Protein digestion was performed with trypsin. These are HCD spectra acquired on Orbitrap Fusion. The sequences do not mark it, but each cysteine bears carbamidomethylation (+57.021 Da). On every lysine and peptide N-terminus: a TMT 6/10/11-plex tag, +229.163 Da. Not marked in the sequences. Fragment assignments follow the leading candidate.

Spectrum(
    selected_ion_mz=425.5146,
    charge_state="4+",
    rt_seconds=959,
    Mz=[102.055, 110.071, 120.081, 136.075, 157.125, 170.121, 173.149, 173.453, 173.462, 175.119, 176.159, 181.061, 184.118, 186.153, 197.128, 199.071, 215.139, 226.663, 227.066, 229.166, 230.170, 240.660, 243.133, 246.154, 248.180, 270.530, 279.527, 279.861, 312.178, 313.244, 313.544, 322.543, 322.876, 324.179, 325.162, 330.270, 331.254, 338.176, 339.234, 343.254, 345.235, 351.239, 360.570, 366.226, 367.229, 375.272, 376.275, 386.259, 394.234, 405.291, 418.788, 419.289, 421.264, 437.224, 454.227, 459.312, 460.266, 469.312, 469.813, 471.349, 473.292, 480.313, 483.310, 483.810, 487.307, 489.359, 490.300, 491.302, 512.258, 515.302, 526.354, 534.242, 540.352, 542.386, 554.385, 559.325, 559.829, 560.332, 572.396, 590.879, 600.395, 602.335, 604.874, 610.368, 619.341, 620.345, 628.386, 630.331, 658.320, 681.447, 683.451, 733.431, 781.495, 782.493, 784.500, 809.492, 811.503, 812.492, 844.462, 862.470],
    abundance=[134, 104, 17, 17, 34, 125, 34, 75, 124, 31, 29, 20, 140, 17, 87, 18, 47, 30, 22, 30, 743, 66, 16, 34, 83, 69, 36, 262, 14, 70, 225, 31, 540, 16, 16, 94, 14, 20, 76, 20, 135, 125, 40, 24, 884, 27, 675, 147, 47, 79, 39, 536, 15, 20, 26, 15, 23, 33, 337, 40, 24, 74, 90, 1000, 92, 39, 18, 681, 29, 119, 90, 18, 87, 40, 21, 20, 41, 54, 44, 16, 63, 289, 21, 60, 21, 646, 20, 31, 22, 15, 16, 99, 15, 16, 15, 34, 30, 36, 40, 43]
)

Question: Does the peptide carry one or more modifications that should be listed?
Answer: No, nothing to report.

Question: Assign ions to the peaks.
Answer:
102.055,immonium E
110.071,immonium H
184.118,b1++
215.139,int(EI-CO)
230.170,cleaved tag
240.660,b2++
243.133,int(EI)
246.154,y2++
279.861,b3+++
322.876,b4+++
339.234,a1
360.570,b5+++
367.229,b1
376.275,y1
419.289,b3++
459.312,int(KE-CO)
471.349,int(LK)
473.292,y2-H2O
480.313,b2
483.810,b4++
487.307,int(KE)
491.302,y2
540.352,b5++
600.395,int(LKE)
602.335,y3-H2O
604.874,b6++
610.368,y6++
620.345,y3
733.431,y4
844.462,y5-H2O
862.470,y5

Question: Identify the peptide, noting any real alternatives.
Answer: {"HLKEIEDK": "99%"}

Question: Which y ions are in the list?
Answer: y1, y2, y3, y4, y5 and y6.

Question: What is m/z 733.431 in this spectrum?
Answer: The peak at m/z 733.431 is assigned to y4, which represents the last 4 residues (IEDK), charge 1+.